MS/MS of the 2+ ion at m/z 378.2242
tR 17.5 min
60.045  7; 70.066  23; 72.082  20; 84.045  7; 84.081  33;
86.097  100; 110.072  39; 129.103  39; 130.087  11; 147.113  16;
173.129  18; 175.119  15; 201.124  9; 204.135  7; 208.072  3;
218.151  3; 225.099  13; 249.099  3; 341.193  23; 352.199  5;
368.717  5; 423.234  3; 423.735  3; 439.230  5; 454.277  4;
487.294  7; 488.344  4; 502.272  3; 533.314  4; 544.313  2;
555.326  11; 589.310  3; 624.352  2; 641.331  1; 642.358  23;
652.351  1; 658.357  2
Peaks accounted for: 147.113 y1, 204.135 y2, 341.193 y3, 454.277 y4, 555.326 y5, 642.358 y6, 201.124 b2, 129.103 y1-H2O, 130.087 y1-NH3, 624.352 y6-H2O, 173.129 a2, 352.199 internal TIH, 439.230 internal STIH, 60.045 imm. S, 84.081 imm. K-NH3, 86.097 imm. L/I, 110.072 imm. H
Rank 1: LSTIHGK
Conf.: near certain, 99%
Chemical formula: C33H58N10O10 | Mass error: +0.1 ppm | Matched intensity: 74% | Backbone bonds with an ion: 6 of 6 | Protein match: Dedicator of cytokinesis protein 7 (Dock7, Q8R1A4) | Protein's organism: Mus musculus | Observed mass: 754.434 Da

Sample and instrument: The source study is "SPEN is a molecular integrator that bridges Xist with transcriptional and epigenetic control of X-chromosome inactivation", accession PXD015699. Source organism: Mus musculus. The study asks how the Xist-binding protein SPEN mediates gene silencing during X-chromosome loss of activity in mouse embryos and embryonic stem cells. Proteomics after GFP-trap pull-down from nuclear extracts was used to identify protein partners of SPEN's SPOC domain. Conditions of this sample: material: nuclear extract; extract: GFP-trap immunoprecipitate. The sample was digested using trypsin. The instrument was Q Exactive HF-X, and the fragmentation method was HCD.